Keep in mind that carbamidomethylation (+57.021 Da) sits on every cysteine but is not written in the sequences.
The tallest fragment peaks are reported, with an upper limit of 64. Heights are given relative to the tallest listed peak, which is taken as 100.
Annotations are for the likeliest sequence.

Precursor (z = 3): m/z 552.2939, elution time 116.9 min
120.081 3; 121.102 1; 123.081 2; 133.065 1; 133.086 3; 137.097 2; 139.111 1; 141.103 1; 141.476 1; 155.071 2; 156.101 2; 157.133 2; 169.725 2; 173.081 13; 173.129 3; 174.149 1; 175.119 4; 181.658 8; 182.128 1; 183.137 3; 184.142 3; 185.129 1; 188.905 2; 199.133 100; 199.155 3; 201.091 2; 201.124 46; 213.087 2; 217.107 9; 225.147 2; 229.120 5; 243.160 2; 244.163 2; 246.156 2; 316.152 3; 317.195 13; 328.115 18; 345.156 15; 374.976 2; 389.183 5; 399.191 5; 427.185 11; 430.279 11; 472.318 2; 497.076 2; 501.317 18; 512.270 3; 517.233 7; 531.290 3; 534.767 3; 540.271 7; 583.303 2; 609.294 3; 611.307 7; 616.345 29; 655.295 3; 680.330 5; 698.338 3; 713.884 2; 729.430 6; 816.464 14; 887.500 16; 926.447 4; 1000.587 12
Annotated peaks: 201.124 a2+, 616.345 y6+, 501.317 y5+, 328.115 int PDD, 887.500 y9+, 816.464 y8+, 317.195 y3+, 1000.587 y10+, 427.185 int PDDV, 430.279 y4+, 540.271 int PDDVL, 611.307 int PDDVLA, 729.430 y7+, 229.120 b2+, 175.119 y1+, 926.447 b9+, 316.152 int SLD, 655.295 b6+, 713.884 y14++, 246.156 y2+
Rank 1: DIPDDVLASLDAIAAR
Chance of being right: 0.99
Not ruled out: -
PTMs: none
Elemental formula: C71H119N19O26
Error: +1.5 ppm
Matched intensity: 49%
Backbone bonds with an ion: 11 of 15
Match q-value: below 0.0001
From protein: Antitoxin VapB2 (vapB2, O07227)
Position in protein: 8-23
Protein's organism: Mycobacterium tuberculosis
Precursor neutral mass: 1653.860 Da
Residues whose order the peaks leave open: D1-I2, P3-V6

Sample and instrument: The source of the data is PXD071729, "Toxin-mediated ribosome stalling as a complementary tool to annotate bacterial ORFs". Taxon: Mycobacterium tuberculosis H37Rv. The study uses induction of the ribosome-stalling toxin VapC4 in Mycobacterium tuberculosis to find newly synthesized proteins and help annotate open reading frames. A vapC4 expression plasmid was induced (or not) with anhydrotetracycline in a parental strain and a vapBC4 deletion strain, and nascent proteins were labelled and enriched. Cleavage enzyme: trypsin. Instrument for these spectra: Orbitrap Eclipse.